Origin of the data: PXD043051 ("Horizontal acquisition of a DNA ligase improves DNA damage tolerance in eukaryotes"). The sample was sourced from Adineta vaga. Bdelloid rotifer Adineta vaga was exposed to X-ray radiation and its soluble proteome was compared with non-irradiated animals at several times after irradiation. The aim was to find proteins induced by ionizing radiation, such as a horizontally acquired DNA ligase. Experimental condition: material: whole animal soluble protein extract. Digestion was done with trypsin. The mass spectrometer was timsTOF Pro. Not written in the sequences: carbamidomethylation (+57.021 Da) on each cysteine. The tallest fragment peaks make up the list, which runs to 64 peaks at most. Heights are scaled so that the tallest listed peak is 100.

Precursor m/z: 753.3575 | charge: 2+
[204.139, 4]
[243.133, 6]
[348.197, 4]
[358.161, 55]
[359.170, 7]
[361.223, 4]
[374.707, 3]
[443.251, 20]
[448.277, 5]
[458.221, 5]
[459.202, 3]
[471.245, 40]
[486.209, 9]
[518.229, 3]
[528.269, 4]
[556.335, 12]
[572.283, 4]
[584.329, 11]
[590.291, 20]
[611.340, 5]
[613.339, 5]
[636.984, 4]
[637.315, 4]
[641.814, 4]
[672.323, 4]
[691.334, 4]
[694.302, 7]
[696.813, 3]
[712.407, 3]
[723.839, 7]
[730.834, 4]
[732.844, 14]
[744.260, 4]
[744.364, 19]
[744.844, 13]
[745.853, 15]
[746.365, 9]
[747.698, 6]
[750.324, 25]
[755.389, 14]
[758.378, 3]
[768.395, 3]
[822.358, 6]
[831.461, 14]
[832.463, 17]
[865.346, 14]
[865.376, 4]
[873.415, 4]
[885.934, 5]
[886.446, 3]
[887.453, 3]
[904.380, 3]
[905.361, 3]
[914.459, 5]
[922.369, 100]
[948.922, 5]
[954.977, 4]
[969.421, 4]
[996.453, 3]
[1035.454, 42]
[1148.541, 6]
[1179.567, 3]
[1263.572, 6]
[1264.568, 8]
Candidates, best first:
  IEDLIGDCGGDSVR (fairly confident, 90%)
Chemical formula: C60H100N18O25S
Monoisotopic mass: 1504.6828 Da
Matched intensity: 59%
Bonds covered: 9 of 13
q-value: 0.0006
Protein: PLEKHM2 PH domain-containing protein (XAT740_LOCUS18507, A0A814PFH2)
Location: 161-174
Observed mass: 1504.700 Da
Residues the ladder does not order: G9-D11, S12-R14
Fragment assignments:
[204.139, 4] (none)
[243.133, 6] (b2)
[348.197, 4] (none)
[358.161, 55] (b3)
[359.170, 7] (none)
[361.223, 4] (y3)
[374.707, 3] (none)
[443.251, 20] (a4)
[448.277, 5] (none)
[458.221, 5] (none)
[459.202, 3] (none)
[471.245, 40] (b4)
[486.209, 9] (none)
[518.229, 3] (y10++)
[528.269, 4] (none)
[556.335, 12] (a5)
[572.283, 4] (y6-H2O)
[584.329, 11] (b5)
[590.291, 20] (y6)
[611.340, 5] (none)
[613.339, 5] (none)
[636.984, 4] (none)
[637.315, 4] (none)
[641.814, 4] (none)
[672.323, 4] (none)
[691.334, 4] (none)
[694.302, 7] (none)
[696.813, 3] (y13++)
[712.407, 3] (none)
[723.839, 7] (none)
[730.834, 4] (none)
[732.844, 14] (none)
[744.260, 4] (none)
[744.364, 19] (none)
[744.844, 13] (precursor-NH3++)
[745.853, 15] (none)
[746.365, 9] (none)
[747.698, 6] (none)
[750.324, 25] (y7)
[755.389, 14] (none)
[758.378, 3] (none)
[768.395, 3] (none)
[822.358, 6] (none)
[831.461, 14] (none)
[832.463, 17] (none)
[865.346, 14] (y8)
[865.376, 4] (none)
[873.415, 4] (none)
[885.934, 5] (none)
[886.446, 3] (none)
[887.453, 3] (none)
[904.380, 3] (none)
[905.361, 3] (none)
[914.459, 5] (none)
[922.369, 100] (y9)
[948.922, 5] (none)
[954.977, 4] (none)
[969.421, 4] (none)
[996.453, 3] (none)
[1035.454, 42] (y10)
[1148.541, 6] (y11)
[1179.567, 3] (none)
[1263.572, 6] (y12)
[1264.568, 8] (y12 M+1)